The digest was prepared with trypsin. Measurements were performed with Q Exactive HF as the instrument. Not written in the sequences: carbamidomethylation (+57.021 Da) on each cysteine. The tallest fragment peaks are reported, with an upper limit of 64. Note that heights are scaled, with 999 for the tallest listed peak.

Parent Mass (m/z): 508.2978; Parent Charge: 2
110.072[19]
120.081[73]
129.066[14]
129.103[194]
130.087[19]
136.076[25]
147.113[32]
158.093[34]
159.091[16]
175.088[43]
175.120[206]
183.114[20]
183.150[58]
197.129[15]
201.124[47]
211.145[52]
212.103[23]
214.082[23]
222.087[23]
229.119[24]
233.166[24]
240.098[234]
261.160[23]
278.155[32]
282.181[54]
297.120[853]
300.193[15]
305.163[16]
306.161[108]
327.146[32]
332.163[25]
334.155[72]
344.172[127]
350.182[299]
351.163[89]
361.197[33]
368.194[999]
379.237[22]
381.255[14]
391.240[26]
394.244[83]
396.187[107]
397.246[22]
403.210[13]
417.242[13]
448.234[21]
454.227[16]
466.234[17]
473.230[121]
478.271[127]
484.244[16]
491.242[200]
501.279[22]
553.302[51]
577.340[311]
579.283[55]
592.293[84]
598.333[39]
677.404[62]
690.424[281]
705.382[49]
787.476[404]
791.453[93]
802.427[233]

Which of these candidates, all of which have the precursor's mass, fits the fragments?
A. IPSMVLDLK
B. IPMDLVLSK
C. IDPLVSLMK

IDPLVSLMK, listed as C.

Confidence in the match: 99%
Fragment ions:
* 129.103 = y1-H2O
* 130.087 = y1-NH3
* 147.113 = y1
* 201.124 = a2
* 229.119 = b2
* 278.155 = y2
* 282.181 = int LVS-H2O
* 300.193 = int LVS
* 332.163 = int SLM
* 391.240 = y3
* 394.244 = y7 2+
* 397.246 = int PLVS
* 478.271 = y4
* 577.340 = y5
* 690.424 = y6
* 787.476 = y7